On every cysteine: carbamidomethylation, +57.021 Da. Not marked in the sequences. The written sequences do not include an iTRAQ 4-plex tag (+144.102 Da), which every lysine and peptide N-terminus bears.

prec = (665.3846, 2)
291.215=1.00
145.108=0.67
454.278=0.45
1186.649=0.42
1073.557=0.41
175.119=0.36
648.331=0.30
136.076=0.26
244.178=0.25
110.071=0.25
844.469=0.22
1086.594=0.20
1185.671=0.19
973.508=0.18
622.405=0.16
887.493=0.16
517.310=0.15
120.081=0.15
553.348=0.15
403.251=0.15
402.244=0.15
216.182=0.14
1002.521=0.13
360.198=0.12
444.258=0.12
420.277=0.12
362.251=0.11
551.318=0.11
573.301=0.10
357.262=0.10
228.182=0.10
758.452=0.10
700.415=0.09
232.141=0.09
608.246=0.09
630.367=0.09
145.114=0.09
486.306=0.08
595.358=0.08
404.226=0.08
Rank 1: VIEGSFVYK
ID confidence: 99%
Modified residues: only the fixed ones
Chemical formula: C58[13C]6H100N12[15N]2O16
Theoretical neutral mass: 1328.7584 Da
Precursor error: -2.8 ppm
Backbone bonds with an ion: 7 of 8
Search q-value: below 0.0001
Protein match: Rab GDP dissociation inhibitor beta (Gdi2, Q61598)
Location: 104-112
Annotation: 291.215: y1; 145.108: cleaved tag; 454.278: y2; 136.076: imm Y; 244.178: b1; 844.469: y6; 1086.594: y8; 973.508: y7; 120.081: imm F; 553.348: y3; 216.182: a1; 357.262: b2; 700.415: y4; 486.306: b3

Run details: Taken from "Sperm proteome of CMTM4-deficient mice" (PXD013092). The sample was prepared from Mus musculus. Conditions of this sample: material: sperm; itraq mix: Cmtm4 knockout and wild type. The digestion used trypsin. Data were collected on Q Exactive.